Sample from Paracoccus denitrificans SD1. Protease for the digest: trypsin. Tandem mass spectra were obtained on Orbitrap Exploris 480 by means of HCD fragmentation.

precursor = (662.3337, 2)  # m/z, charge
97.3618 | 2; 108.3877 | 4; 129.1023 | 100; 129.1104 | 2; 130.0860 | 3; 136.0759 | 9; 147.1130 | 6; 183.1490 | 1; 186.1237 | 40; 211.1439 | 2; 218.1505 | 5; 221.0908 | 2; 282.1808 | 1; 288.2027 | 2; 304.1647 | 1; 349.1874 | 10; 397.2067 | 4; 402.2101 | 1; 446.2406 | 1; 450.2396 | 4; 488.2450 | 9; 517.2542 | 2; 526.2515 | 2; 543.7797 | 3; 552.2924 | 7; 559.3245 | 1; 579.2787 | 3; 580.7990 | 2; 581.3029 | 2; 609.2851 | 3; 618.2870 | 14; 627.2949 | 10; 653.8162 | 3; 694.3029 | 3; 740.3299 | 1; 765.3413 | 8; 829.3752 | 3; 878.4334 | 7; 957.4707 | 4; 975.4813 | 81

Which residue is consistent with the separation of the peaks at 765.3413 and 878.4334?
Observed difference: 113.0921. Matching residue: leucine or isoleucine (L/I). Residue mass: 113.0841.

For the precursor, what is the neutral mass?
Using (m/z − 1.00728) × 2, the mass is 1322.653 Da.

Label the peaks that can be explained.
y1 +K 147.1130
y2 +A 218.1505
y4 +TM 450.2396
y5 +E 579.2787
y6 +D 694.3029
y7 +A 765.3413
y8 +L 878.4334
y10 2+ +KP 552.2924
y11 2+ +G 580.7990
b2 +YG 221.0908
b3 +K 349.1874
b4 +P 446.2406
b5 +L 559.3245
b9 975.4813
b9 2+ 488.2450
y1-H2O 129.1023
y1-NH3 130.0860
y10-NH3 2+ 543.7797
b9-H2O 957.4707
parent-NH3 2+ 653.8162
internal-PL-CO 183.1490
internal-GK 186.1237
internal-PL 211.1439
internal-PLA 282.1808
internal-PLAD 397.2067
internal-PLADE 526.2515
internal-PLADET 627.2949
imm Y 136.0759
y11 2+ isotope 581.3029

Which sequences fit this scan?
YGKPLADETMAK
Match confidence: 0.99